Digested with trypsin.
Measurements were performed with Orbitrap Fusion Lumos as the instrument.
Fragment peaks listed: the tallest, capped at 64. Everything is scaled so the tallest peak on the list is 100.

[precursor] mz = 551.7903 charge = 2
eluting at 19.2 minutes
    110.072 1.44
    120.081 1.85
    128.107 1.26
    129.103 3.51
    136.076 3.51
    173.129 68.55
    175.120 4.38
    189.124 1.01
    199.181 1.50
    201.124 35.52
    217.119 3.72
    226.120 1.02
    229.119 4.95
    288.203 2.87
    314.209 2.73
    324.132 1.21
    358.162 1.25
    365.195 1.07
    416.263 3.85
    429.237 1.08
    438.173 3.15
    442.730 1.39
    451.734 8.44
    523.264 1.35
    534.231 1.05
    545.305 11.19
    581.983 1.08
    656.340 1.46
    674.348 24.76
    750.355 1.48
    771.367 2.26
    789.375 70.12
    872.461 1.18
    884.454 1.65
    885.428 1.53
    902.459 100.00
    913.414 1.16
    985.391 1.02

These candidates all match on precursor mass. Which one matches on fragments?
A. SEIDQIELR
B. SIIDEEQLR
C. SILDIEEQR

Answer: B (SIIDEEQLR). b and y ions matched to peaks: 2 for A, 11 for B and 8 for C.

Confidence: confident, 99%
Assignments: y7 (902.459) | y6 (789.375) | a2 (173.129) | b2 (201.124) | y5 (674.348) | y4 (545.305) | y7^2 (451.734) | int ID (229.119) | y1 (175.120) | y3 (416.263) | y2 (288.203) | b3 (314.209) | y6-18 (771.367) | y7-18 (884.454) | y7-17 (885.428) | y5-18 (656.340) | y7-18^2 (442.730) | int IDE (358.162) | b4 (429.237)